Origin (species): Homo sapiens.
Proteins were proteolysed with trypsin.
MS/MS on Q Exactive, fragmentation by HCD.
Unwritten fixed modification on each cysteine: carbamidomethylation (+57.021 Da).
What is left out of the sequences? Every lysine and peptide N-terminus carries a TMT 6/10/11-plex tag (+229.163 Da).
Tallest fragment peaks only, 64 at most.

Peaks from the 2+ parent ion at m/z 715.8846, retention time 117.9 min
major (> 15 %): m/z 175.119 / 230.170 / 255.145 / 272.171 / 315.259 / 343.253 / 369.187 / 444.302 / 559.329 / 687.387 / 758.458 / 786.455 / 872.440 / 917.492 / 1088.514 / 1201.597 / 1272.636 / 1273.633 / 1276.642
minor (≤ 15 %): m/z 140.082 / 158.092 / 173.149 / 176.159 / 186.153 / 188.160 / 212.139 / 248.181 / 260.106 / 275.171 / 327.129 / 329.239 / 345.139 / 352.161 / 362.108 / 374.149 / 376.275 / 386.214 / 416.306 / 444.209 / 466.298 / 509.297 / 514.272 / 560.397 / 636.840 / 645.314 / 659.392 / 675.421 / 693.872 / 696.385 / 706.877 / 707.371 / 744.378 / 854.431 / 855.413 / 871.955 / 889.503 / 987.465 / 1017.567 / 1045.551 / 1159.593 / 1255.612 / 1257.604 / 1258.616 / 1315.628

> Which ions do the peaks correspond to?
175.12 is y1 +R | 272.17 is y2 +P | 386.21 is y3 +N | 514.27 is y4 +Q | 645.31 is y5 +M | 744.38 is y6 +V | 872.44 is y7 +Q | 987.47 is y8 +D | 1088.51 is y9 +T | 343.25 is b1 +L | 444.30 is b2 +T | 559.33 is b3 +D | 687.39 is b4 +Q | 786.46 is b5 +V | 917.49 is b6 +M | 1045.55 is b7 +Q | 1159.59 is b8 +N | 158.09 is y1-NH3 | 255.15 is y2-NH3 | 369.19 is y3-NH3 | 855.41 is y7-NH3 | 315.26 is a1 | 416.31 is a2 | 659.39 is a4 | 758.46 is a5 | 889.50 is a6 | 706.88 is parent-H2O 2+ | 707.37 is parent-NH3 2+ | 260.11 is int(MQ) | 327.13 is int(TDQ-H2O) | 345.14 is int(TDQ) | 374.15 is int(MQN) | 444.21 is int(TDQV) | 230.17 is whole tag

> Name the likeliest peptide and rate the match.
LTDQVMQNPR, 99%

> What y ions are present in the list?
y1, y2, y3, y4, y5, y6, y7, y8 and y9.

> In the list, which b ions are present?
b1, b2, b3, b4, b5, b6, b7 and b8.

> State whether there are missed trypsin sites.
Zero missed sites.